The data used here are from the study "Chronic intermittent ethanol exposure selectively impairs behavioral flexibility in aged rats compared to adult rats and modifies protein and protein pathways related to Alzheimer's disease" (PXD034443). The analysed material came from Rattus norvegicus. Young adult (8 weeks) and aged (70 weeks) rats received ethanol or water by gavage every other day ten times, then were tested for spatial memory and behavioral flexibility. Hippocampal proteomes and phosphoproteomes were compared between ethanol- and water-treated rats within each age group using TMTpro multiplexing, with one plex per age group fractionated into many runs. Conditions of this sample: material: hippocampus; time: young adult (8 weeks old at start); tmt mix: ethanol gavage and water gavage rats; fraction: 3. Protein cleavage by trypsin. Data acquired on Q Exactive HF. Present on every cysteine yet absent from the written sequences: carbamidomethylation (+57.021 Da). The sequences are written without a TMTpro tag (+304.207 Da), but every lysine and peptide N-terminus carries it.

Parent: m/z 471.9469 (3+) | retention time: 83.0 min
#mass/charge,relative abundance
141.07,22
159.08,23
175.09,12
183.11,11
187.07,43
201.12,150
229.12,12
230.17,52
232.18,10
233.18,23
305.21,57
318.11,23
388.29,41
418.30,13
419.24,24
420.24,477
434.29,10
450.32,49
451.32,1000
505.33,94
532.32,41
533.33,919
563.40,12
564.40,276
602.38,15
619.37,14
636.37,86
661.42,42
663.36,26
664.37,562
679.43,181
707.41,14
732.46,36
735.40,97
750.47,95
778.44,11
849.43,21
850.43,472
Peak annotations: y1 +K 451.32; y2 +L 564.40; y3 +D 679.43; y4 +A 750.47; b1 +D 420.24; b2 +L 533.33; b3 +M 664.37; b4 +A 735.40; b5 +D 850.43; y1-NH3 434.29; y3-H2O 661.42; y4-H2O 732.46; a2 505.33; a3 636.37; a4 707.41; AD-CO internal 159.08; AD internal 187.07; DL-CO internal 201.12; DL internal 229.12; MAD internal 318.11; intact tag 305.21
Call: DLMADLK
Assignment confidence: firm
Elemental formula: C50[13C]14H110N10[15N]4O18S
Precursor error: -0.4 ppm
Share of listed intensity explained: 92%
Cleavages seen: 6 of 6